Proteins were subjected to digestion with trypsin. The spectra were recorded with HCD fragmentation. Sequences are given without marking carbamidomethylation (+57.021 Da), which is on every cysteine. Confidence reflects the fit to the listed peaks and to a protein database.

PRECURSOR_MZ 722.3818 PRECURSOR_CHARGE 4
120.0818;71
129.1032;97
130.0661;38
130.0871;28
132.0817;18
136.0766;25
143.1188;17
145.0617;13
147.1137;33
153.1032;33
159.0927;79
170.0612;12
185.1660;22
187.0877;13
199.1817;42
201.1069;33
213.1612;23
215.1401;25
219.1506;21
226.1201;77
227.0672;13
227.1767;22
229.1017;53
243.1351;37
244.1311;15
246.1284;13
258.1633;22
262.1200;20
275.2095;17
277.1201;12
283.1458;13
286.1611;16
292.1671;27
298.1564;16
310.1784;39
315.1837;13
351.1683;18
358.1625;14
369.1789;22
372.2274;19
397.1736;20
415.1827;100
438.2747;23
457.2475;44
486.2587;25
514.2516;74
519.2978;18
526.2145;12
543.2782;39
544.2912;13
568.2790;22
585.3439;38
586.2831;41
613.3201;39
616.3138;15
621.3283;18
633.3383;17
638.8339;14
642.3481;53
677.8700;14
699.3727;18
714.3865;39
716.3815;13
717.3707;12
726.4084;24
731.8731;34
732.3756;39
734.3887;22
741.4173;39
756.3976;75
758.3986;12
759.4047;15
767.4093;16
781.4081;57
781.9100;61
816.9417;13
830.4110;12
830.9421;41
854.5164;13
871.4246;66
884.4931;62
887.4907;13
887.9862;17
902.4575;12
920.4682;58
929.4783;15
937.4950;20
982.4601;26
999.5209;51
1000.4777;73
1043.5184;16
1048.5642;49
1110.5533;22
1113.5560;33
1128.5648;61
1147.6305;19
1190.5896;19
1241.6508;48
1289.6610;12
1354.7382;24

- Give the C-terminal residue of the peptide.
  Lysine, K.

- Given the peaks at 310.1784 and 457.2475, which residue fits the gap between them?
  That is a gap of 147.0691, so it matches phenylalanine (F) (residue mass 147.0684).

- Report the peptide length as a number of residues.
  Peptide length = 24 residues.

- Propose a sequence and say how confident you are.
  KGSVFNTWKPMWVVLLEDGIEFYK
How sure: 0.90

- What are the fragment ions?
  147.11: y1 | 310.18: y2 | 457.25: y3 | 699.37: y5 | 756.40: y6 | 871.42: y7 | 1000.48: y8 | 1113.56: y9 | 372.23: b4 | 519.30: b5 | 633.34: b6 | 734.39: b7 | 920.47: b8 | 1048.56: b9 | 638.83: b11^2 | 731.87: b12^2 | 781.41: b13^2 | 830.94: b14^2 | 887.49: b15^2 | 129.10: y1-H2O | 130.09: y1-NH3 | 292.17: y2-H2O | 568.28: y4-H2O | 982.46: y8-H2O | 616.31: b6-NH3 | 716.38: b7-H2O | 902.46: b8-H2O | 226.12: int. GSV-H2O | 244.13: int. GSV | 358.16: int. LED | 415.18: int. PMW | 514.25: int. PMWV | 543.28: int. WKPM | 613.32: int. PMWVV | 726.41: int. PMWVVL | 120.08: imm(F) | 136.08: imm(Y) | 159.09: imm(W) | 732.38: b12^2 isotope | 781.91: b13^2 isotope | 887.99: b15^2 isotope